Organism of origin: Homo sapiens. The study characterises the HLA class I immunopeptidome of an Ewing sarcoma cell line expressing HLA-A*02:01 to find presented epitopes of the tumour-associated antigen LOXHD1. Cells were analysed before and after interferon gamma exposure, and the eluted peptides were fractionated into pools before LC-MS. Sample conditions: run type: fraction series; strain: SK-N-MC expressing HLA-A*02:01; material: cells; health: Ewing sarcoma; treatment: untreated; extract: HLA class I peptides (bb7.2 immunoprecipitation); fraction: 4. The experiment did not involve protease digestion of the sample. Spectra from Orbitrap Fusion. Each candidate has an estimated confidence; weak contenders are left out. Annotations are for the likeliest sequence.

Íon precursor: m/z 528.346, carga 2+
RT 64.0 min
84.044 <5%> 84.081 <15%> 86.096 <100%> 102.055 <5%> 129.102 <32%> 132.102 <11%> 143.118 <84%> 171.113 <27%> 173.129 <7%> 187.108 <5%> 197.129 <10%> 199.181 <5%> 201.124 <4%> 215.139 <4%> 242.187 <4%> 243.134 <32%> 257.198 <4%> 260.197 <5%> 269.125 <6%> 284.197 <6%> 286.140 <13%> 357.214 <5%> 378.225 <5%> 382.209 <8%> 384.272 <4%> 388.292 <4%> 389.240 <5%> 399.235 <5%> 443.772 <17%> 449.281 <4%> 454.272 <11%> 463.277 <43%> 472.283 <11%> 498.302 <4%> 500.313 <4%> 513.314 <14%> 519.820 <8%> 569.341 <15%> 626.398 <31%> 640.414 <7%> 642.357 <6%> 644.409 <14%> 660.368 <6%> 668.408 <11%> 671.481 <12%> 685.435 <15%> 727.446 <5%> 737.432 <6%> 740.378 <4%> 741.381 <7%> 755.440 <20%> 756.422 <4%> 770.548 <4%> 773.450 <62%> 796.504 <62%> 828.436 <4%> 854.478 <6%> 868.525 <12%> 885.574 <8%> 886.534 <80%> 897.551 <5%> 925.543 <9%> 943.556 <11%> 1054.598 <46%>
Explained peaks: 86.096: imm(L/I) | 143.118: a(2)+ | 171.113: b(2)+ | 84.081: imm(K-NH3) | 286.140: b(3)+ | 671.481: y(6)+ | 132.102: y(1)+ | 885.574: y(8)+ | 284.197: internal-GII | 260.197: y(2)+ | 242.187: y(2)-H2O+ | 388.292: y(3)+ | 770.548: y(7)+
Match: GLDVGIIKKI - firm
PTMs: none
Cleavages seen: 6 of 9
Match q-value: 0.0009
From protein: Lipoxygenase homology domain-containing protein 1 (LOXHD1, Q8IVV2)
Measured neutral mass: 1054.677 Da
Order not shown by the fragments: G1-L2, G5-I7